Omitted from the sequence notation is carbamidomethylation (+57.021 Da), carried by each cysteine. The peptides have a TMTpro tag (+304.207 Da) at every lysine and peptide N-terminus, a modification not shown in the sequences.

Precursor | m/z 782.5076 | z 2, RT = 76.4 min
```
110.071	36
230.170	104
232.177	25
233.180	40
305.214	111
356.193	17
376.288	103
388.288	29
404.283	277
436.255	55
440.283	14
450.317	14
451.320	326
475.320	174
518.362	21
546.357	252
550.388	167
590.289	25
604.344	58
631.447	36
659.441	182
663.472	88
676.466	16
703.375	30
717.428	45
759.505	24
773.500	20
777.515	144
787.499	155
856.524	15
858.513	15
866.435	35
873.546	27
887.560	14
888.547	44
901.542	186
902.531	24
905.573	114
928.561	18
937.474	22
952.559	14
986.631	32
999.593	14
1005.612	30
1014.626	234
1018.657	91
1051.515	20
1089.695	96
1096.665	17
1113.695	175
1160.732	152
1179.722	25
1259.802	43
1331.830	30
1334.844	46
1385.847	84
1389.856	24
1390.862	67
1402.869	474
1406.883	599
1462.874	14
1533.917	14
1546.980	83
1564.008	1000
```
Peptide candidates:
- VAALQNLVK (prob. 0.99)
Molecular formula: C59[13C]14H128N14[15N]4O18
Theoretical neutral mass: 1563.0005 Da
Matched intensity: 66%
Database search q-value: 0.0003
Organism: Rattus norvegicus
Neutral mass: 1563.001 Da
Annotated peaks:
```
110.071	36 (?)
230.170	104 (?)
232.177	25 (?)
233.180	40 (?)
305.214	111 (whole tag)
356.193	17 (internal-LQN)
376.288	103 (a1)
388.288	29 (?)
404.283	277 (b1)
436.255	55 (?)
440.283	14 (?)
450.317	14 (?)
451.320	326 (y1)
475.320	174 (b2)
518.362	21 (a3)
546.357	252 (b3)
550.388	167 (y2)
590.289	25 (?)
604.344	58 (?)
631.447	36 (a4)
659.441	182 (b4)
663.472	88 (y3)
676.466	16 (?)
703.375	30 (?)
717.428	45 (?)
759.505	24 (y4-H2O)
773.500	20 (parent-H2O 2+)
777.515	144 (y4)
787.499	155 (b5)
856.524	15 (?)
858.513	15 (?)
866.435	35 (?)
873.546	27 (a6)
887.560	14 (?)
888.547	44 (y5-NH3)
901.542	186 (b6)
902.531	24 (?)
905.573	114 (y5)
928.561	18 (?)
937.474	22 (?)
952.559	14 (?)
986.631	32 (a7)
999.593	14 (?)
1005.612	30 (?)
1014.626	234 (b7)
1018.657	91 (y6)
1051.515	20 (?)
1089.695	96 (y7)
1096.665	17 (b8-NH3)
1113.695	175 (b8)
1160.732	152 (y8)
1179.722	25 (?)
1259.802	43 (?)
1331.830	30 (?)
1334.844	46 (?)
1385.847	84 (?)
1389.856	24 (?)
1390.862	67 (?)
1402.869	474 (?)
1406.883	599 (?)
1462.874	14 (?)
1533.917	14 (?)
1546.980	83 (?)
1564.008	1000 (parent)
```

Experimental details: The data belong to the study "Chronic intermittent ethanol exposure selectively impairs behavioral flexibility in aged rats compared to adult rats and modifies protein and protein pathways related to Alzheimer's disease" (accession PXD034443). In terms of species, the sample is from Rattus norvegicus. Recorded for this sample: material: hippocampus; time: young adult (8 weeks old at start); tmt mix: ethanol gavage and water gavage rats; fraction: 20. Enzymatic digestion was performed using trypsin. Data acquired on Q Exactive HF.